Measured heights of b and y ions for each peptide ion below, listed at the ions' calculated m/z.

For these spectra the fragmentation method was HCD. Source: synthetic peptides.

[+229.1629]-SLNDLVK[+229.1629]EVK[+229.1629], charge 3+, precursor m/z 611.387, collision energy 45
659.356  100 <b4>
376.276  41 <y1>
317.202  34 <b1>
772.440  30 <b5>
475.344  26 <y2>
604.387  22 <y3>
871.509  22 <b6>
587.402  17 <y6++>
544.329  15 <b3>
430.286  11 <b2>
481.326  8 <y4++>
614.887  6 <b7++>
679.408  5 <b8++>
961.645  5 <y4>
530.860  3 <y5++>
701.937  3 <y8++>
1060.713  3 <y5>
728.942  2 <b9++>
644.916  1 <y7++>

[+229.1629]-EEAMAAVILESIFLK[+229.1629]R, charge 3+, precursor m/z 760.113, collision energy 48
761.370  100 <b5>
832.407  95 <b6>
559.292  90 <b3>
690.333  88 <b4>
488.255  64 <b2>
175.119  57 <y1>
359.213  40 <b1>
931.476  29 <b7>
792.529  8 <y4>
992.645  8 <y6>
532.377  7 <y2>
645.461  7 <y3>
1121.688  7 <y7>
496.826  6 <y6++>
1044.560  6 <b8>
1234.772  6 <y8>
396.768  5 <y4++>
1347.856  4 <y9>
759.484  3 <y11++>

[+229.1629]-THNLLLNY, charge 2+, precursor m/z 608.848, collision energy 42
582.320  100 <b3>
468.277  89 <b2>
348.206  71 <b4++>
695.404  51 <b4>
808.488  20 <b5>
331.218  14 <b1>
182.081  6 <y1>
296.124  6 <y2>
404.748  3 <b5++>

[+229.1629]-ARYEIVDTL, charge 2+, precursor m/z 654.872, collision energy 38
538.801  100 <b7++>
375.211  37 <b4++>
431.753  14 <b5++>
233.150  12 <y2>
481.287  12 <b6++>
589.324  9 <b8++>
749.414  8 <b4>
1076.594  8 <b7>
132.102  6 <y1>
862.498  6 <b5>
961.567  3 <b6>
457.308  2 <b2>
301.207  1 <b1>

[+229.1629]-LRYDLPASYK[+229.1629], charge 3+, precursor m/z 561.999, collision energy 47
389.226  100 <b4++>
376.276  26 <y1>
250.181  22 <b2++>
777.446  16 <b4>
626.371  14 <y3>
539.339  11 <y2>
343.254  9 <b1>
697.408  9 <y4>
794.461  7 <y5>
494.295  6 <b6++>
331.713  3 <b3++>
445.768  3 <b5++>
499.355  3 <b2>
529.813  2 <b7++>
662.419  2 <b3>
890.530  2 <b5>
907.545  1 <y6>